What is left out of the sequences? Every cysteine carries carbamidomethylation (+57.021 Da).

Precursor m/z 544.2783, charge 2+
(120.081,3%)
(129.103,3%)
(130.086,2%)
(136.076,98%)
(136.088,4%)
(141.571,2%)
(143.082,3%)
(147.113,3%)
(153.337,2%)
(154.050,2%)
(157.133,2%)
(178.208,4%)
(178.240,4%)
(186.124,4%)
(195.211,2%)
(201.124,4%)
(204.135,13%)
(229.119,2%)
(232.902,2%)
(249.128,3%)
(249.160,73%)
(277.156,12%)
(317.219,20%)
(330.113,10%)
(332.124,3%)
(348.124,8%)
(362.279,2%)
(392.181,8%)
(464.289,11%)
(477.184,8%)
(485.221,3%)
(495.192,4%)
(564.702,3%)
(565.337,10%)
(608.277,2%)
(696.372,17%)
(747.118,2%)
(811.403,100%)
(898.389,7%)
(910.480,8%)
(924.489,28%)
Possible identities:
  YLDMTFLGK 99%
Mods: none | Calculated mass: 1086.5420 Da | Precursor error: +0.1 ppm | Share of listed intensity explained: 87% | Residues the ladder does not order: none
Matched peaks:
811.403: y7
136.076: imm. Y
249.160: a2
924.489: y8
317.219: y3
696.372: y6
204.135: y2
277.156: b2
464.289: y4
565.337: y5
330.113: DMT-H2O internal
348.124: DMT internal
392.181: b3
495.192: DMTF internal
186.124: y2-H2O
201.124: LD-CO internal
120.081: imm. F
147.113: y1
129.103: y1-H2O
229.119: LD internal
130.086: y1-NH3

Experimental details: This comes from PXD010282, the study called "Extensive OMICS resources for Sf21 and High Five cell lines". Species listed for the study: Spodoptera frugiperda and Trichoplusia ni. Recorded for this sample: strain: High Five; material: cells; extract: tryptic peptides, high pH reversed-phase prefractionated; method: MaxQuant Andromeda peak list, HCD FTMS. Digest: trypsin. Peaks come from MaxQuant's processed lists, in which most multiply charged fragments are given as 1+.